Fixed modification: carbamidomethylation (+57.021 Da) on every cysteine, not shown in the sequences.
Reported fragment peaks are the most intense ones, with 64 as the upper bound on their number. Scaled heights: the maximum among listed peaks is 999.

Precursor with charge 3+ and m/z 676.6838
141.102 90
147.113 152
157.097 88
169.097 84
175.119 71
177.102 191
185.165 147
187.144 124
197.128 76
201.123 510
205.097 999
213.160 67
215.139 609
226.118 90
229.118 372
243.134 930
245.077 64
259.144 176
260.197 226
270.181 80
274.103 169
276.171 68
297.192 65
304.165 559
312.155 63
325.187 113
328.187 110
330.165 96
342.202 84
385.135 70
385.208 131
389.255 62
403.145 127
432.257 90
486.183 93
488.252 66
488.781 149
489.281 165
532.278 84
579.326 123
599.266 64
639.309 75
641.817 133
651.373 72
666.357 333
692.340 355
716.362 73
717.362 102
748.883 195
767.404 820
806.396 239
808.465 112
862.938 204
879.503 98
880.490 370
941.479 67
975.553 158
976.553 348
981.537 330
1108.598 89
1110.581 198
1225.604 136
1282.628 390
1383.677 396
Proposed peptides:
#1 FGVLDITGDETITSFREK	very high, 99%
Elemental formula: C90H142N22O31 | Monoisotopic mass: 2027.0211 Da | Precursor error: +4.2 ppm | Intensity explained: 71% | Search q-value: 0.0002 | Species: Roseburia intestinalis | Measured neutral mass: 2027.030 Da
Annotation: y1 147.11, y3 432.26, y4 579.33, y5 666.36, y6 767.40, y7 880.49, y8 981.54, y9 1110.58, y10 1225.60, y11 1282.63, y11 2+ 641.82, y12 1383.68, y12 2+ 692.34, y13 2+ 748.88, y14 2+ 806.40, y15 2+ 862.94, b2 205.10, b3 304.17, b5 532.28, a2 177.10, a3 276.17, internal-GV 157.10, internal-VL-CO 185.17, internal-IT-CO 187.14, internal-IT-H2O 197.13, internal-LD-CO 201.12, internal-VL 213.16, internal-IT 215.14, internal-LD 229.12, internal-DE 245.08, internal-GVL 270.18, internal-TGD 274.10, internal-DIT-H2O 312.16, internal-VLD 328.19, internal-DIT 330.17, internal-LDI 342.20, internal-GVLD 385.21, internal-TGDE 403.15

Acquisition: The biological source of the sample is Roseburia intestinalis L1-82. Sample details: strain: L1-82; genome: PRJNA30005; medium: YCFA with 0.5% acetylated galactoglucomannan; time: mid-exponential phase. Proteolysis was carried out with trypsin. Fragmentation by HCD; spectra measured on Q Exactive.